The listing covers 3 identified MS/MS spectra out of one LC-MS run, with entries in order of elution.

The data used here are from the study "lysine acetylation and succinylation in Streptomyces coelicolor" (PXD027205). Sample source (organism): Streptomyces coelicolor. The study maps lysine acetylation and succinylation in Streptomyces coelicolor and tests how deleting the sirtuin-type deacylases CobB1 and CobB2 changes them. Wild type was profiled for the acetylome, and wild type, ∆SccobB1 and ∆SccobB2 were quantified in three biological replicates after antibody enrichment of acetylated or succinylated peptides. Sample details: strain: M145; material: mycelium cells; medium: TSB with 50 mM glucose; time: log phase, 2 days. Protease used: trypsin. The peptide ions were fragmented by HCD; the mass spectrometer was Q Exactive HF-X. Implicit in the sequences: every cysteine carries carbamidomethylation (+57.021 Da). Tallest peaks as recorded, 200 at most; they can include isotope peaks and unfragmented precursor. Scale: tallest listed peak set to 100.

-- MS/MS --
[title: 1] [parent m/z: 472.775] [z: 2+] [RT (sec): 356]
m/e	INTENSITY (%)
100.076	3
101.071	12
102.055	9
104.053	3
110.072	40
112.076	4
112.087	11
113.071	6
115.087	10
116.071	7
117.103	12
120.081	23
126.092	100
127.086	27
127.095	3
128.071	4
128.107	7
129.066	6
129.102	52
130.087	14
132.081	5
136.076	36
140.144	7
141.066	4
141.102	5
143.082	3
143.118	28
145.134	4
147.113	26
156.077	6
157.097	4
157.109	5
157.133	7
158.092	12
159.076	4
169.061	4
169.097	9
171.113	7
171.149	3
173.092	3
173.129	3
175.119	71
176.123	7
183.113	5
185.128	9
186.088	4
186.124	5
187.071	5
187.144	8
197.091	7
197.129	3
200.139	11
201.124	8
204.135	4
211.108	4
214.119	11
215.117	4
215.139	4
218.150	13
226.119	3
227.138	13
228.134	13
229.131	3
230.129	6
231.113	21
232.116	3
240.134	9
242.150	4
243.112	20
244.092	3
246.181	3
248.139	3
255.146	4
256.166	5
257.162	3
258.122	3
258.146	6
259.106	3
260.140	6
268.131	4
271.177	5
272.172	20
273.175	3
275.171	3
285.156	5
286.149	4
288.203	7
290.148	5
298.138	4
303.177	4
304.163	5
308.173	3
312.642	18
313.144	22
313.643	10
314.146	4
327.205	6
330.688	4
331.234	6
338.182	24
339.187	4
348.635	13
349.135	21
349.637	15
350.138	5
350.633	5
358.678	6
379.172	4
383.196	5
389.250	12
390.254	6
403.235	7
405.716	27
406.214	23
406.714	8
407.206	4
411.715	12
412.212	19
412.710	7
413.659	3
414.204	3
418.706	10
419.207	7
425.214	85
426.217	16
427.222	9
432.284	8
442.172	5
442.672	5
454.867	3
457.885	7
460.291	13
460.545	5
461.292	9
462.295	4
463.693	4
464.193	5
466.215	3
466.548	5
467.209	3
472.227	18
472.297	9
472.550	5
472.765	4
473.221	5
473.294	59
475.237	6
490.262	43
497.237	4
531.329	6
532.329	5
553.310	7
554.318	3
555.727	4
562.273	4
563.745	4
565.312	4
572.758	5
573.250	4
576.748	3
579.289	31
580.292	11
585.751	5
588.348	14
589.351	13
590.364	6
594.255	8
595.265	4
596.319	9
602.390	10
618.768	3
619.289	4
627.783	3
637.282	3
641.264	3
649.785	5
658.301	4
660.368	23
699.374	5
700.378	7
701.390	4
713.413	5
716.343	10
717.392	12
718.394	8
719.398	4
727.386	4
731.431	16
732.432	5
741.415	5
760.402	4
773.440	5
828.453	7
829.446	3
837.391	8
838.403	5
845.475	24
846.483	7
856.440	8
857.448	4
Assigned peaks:
102.06 → imm E
126.09 → imm K(ac)-NH3
127.10 → imm K(ac)-NH3 isotope
129.10 → y1-H2O+
130.09 → y1-NH3+
143.12 → imm K(ac)
147.11 → y1+
186.12 → a2+
197.09 → b2-NH3+
200.14 → y2-H2O+
201.12 → y2-NH3+
214.12 → b2+
218.15 → y2+
331.23 → y3+
432.28 → y4+
602.39 → y5+
713.41 → y6-H2O+
731.43 → y6+
732.43 → y6+ isotope
828.45 → y7-NH3+
845.48 → y7+
846.48 → y7+ isotope
Putative peptide: VNEK[Acetyl]TLAK
Chance of being right: 90%

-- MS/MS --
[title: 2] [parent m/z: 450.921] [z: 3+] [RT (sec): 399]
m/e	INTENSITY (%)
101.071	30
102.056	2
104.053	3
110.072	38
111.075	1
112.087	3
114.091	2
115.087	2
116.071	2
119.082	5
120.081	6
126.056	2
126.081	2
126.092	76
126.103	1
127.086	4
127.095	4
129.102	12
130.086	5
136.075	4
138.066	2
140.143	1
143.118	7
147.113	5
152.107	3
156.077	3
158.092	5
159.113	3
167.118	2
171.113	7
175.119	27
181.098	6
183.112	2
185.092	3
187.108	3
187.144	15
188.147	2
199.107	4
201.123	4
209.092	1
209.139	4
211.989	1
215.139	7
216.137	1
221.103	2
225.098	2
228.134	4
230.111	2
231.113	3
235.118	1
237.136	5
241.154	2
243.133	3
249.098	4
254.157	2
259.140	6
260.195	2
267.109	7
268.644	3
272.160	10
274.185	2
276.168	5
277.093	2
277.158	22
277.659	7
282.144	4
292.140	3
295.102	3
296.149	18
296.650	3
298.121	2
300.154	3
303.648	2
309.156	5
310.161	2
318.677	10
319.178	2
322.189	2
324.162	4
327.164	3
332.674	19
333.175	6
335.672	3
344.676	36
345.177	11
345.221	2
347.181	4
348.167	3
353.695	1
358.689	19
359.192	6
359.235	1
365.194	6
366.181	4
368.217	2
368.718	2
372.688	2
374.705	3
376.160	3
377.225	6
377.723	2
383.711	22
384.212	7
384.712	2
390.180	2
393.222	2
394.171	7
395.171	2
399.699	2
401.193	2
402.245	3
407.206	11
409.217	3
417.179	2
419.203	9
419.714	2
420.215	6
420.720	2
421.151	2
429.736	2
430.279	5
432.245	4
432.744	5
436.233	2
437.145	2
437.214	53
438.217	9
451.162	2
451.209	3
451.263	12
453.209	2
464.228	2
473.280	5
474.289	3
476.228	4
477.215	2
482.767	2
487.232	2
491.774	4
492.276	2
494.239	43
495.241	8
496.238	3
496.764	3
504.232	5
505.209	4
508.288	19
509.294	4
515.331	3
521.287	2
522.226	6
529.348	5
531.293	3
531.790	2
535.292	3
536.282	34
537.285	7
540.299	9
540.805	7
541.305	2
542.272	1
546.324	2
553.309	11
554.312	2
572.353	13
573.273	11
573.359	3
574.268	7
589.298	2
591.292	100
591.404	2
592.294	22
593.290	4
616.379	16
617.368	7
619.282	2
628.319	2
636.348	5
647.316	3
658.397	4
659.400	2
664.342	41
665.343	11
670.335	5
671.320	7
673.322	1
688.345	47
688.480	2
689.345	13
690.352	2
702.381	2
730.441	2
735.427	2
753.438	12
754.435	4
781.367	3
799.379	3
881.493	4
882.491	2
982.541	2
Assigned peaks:
101.07 → imm Q
110.07 → imm H
111.08 → imm H isotope
112.09 → imm R-NH3
126.09 → imm K(ac)-NH3
127.10 → imm K(ac)-NH3 isotope
143.12 → imm K(ac)
158.09 → y1-NH3+
175.12 → y1+
272.16 → b2+
359.24 → y3+
368.22 → y7-H2O++
368.72 → y7-H2O++ isotope
377.23 → y7++
377.72 → y7++ isotope
430.28 → y4+
432.25 → y8-H2O++
432.74 → y8-NH3++
482.77 → y9-H2O++
491.77 → y9++
492.28 → y9++ isotope
496.76 → b9++
529.35 → y5+
531.29 → y10-H2O++
531.79 → y10-H2O++ isotope
540.30 → y10++
540.81 → y10++ isotope
541.31 → y10++ 2nd isotope
616.38 → y6+
735.43 → y7-H2O+
753.44 → y7+
754.44 → y7+ isotope
881.49 → y8+
882.49 → y8+ isotope
982.54 → y9+
Putative peptide: TK[Acetyl]PTQHSVAALR
Chance of being right: 90%

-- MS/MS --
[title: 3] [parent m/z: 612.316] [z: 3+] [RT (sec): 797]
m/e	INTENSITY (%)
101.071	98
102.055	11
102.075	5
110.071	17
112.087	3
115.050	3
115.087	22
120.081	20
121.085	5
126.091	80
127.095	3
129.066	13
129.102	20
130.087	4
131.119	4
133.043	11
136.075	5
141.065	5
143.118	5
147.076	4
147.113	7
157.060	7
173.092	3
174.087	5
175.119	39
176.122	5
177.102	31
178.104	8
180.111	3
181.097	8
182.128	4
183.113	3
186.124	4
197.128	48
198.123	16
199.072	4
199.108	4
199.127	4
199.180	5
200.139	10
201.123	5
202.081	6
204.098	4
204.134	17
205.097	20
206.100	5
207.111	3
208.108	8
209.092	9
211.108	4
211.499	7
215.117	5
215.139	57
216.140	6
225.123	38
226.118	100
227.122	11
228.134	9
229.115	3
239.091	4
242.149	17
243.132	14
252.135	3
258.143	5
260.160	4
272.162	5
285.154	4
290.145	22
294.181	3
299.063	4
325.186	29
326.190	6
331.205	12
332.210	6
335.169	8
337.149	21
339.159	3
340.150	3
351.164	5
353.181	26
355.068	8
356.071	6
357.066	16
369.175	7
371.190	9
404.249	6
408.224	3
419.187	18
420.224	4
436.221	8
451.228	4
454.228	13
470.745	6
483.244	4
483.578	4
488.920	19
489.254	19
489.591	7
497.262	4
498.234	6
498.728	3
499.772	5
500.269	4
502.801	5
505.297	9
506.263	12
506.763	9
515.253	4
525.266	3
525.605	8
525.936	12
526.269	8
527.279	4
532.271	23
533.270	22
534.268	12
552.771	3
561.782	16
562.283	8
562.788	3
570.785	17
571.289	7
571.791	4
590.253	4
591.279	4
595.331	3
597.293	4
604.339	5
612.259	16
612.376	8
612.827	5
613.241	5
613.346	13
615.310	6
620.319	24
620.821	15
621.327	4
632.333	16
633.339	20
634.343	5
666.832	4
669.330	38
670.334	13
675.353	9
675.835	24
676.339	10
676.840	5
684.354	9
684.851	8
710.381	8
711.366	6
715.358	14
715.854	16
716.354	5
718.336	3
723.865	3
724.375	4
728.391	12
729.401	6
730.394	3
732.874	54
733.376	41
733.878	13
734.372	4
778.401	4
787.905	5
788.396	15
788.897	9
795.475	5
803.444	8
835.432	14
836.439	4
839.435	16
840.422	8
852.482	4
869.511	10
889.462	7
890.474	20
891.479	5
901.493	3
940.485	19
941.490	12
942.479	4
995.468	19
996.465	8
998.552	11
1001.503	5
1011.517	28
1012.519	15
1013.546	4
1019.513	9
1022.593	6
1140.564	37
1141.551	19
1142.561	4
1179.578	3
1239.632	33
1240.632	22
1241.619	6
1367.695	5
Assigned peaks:
101.07 → imm Q
102.06 → a1+
102.08 → imm Q isotope
110.07 → imm H
112.09 → imm R-NH3
126.09 → imm K(ac)-NH3
127.10 → imm K(ac)-NH3 isotope
143.12 → imm K(ac)
175.12 → y1+
176.12 → y1+ isotope
215.14 → a2+
216.14 → a2+ isotope
225.12 → b2-H2O+
243.13 → b2+
290.15 → y2+
325.19 → int(PQV)
326.19 → int(PQV) isotope
335.17 → y5++
353.18 → b3-H2O+
371.19 → b3+
419.19 → y3+
420.22 → y6++
454.23 → int(PQVE)
470.75 → y7++
488.92 → y12+++
489.25 → y12+++ isotope
489.59 → y12+++ 2nd isotope
497.26 → y8-H2O++
506.26 → y8++
506.76 → y8++ isotope
525.27 → int(PQVEA)
532.27 → y4+
561.78 → y9-H2O++
562.28 → y9-H2O++ isotope
562.79 → y9-H2O++ 2nd isotope
570.79 → y9++
571.29 → y9++ isotope
571.79 → y9++ 2nd isotope
620.32 → y10++
620.82 → y10++ isotope
621.33 → y10++ 2nd isotope
669.33 → y5+
670.33 → y5+ isotope
675.84 → y11-NH3++
676.34 → y11-NH3++ isotope
676.84 → y11-NH3++ 2nd isotope
684.35 → y11++
684.85 → y11++ isotope
723.87 → y12-H2O++
732.87 → y12++
733.38 → y12++ isotope
733.88 → y12++ 2nd isotope
787.91 → y13-H2O++
788.40 → y13-NH3++
788.90 → y13-NH3++ isotope
839.44 → y6+
940.49 → y7+
941.49 → y7+ isotope
1011.52 → y8+
1012.52 → y8+ isotope
1140.56 → y9+
1239.63 → y10+
1240.63 → y10+ isotope
1367.70 → y11+
Putative peptide: ELQPQVEATK[Acetyl]HIEDR
Chance of being right: 99%